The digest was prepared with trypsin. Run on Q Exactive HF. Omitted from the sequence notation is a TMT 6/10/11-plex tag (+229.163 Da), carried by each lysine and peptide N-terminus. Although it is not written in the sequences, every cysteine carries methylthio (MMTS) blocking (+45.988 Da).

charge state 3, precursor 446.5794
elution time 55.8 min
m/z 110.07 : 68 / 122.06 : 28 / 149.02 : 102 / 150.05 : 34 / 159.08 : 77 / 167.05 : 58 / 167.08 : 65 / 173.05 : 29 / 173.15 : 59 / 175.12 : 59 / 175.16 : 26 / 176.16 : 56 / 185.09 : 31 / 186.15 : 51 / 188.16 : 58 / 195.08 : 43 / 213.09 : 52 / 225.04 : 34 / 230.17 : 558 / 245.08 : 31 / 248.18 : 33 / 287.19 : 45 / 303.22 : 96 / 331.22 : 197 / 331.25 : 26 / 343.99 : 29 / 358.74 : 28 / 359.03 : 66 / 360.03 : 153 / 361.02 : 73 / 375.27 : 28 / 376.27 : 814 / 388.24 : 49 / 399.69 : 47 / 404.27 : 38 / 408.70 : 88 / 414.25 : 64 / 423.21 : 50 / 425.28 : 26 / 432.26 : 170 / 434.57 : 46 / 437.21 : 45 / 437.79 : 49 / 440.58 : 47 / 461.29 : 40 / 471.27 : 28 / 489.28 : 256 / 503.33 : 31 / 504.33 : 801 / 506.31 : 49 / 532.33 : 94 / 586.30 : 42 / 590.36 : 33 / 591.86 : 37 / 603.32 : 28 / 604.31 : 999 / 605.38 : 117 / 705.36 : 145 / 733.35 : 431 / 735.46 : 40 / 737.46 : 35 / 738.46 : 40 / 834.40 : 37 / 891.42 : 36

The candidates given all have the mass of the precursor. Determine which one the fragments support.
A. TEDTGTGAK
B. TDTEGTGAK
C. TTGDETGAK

TTGDETGAK, option C. Matched b and y fragment ions: 7 for A, 7 for B and 10 for C.

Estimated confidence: very high, 99%
Fragment matches:
604.31  b4
376.27  y1
504.33  y3
230.17  intact tag
733.35  b5
489.28  b3
331.22  b1
432.26  b2
705.36  a5
605.38  y4
303.22  a1
159.08  internal TG
414.25  b2-H2O
440.58  precursor-H2O(3+)
586.30  b4-H2O
461.29  a3
404.27  a2
834.40  b6
891.42  b7
245.08  internal DE
173.05  internal GD
471.27  b3-H2O